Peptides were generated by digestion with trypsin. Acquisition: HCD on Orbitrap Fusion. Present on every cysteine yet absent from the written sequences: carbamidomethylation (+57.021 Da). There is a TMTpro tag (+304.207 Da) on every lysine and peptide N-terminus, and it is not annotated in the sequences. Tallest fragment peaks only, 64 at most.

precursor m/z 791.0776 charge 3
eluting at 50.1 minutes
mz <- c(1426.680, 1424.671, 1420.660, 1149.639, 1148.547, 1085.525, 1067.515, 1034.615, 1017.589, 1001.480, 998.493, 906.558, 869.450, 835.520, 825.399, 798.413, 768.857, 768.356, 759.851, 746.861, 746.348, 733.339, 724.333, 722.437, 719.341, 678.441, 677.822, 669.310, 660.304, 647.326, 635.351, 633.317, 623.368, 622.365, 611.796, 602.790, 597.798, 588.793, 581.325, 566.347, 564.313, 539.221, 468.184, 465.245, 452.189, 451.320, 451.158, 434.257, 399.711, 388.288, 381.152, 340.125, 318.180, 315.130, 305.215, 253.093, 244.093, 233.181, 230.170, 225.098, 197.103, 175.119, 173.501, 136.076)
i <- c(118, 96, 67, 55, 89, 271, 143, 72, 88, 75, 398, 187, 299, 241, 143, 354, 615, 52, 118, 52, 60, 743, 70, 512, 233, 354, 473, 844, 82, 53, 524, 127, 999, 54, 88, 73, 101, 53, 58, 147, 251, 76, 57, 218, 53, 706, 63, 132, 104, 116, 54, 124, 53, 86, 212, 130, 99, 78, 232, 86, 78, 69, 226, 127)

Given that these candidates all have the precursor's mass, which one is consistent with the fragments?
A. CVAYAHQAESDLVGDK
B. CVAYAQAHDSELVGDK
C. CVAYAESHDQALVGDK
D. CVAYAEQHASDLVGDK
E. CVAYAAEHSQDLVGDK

The answer is CVAYAESHDQALVGDK, option C.

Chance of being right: 0.99
Peak annotations:
m/z 623.368: y(3)
m/z 669.310: b(9)^2+
m/z 733.339: b(10)^2+
m/z 451.320: y(1)
m/z 768.857: b(11)^2+
m/z 635.351: b(3)
m/z 722.437: y(4)
m/z 998.493: b(6)
m/z 798.413: b(4)
m/z 869.450: b(5)
m/z 1085.525: b(7)
m/z 564.313: b(2)
m/z 835.520: y(5)
m/z 465.245: b(1)
m/z 305.215: cleaved tag
m/z 906.558: y(6)
m/z 566.347: y(2)
m/z 825.399: b(12)^2+
m/z 1067.515: b(7)-H2O
m/z 253.093: int. HD
m/z 136.076: imm(Y)
m/z 340.125: int. SHD
m/z 759.851: b(11)-H2O^2+
m/z 244.093: int. DQ
m/z 1017.589: y(7)-NH3
m/z 611.796: b(8)^2+
m/z 225.098: int. SH
m/z 315.130: int. DQA
m/z 660.304: b(9)-H2O^2+
m/z 197.103: int. SH-CO
m/z 602.790: b(8)-H2O^2+
m/z 1034.615: y(7)
m/z 724.333: b(10)-H2O^2+
m/z 468.184: int. SHDQ
m/z 1149.639: y(8)
m/z 381.152: int. HDQ
m/z 452.189: int. HDQA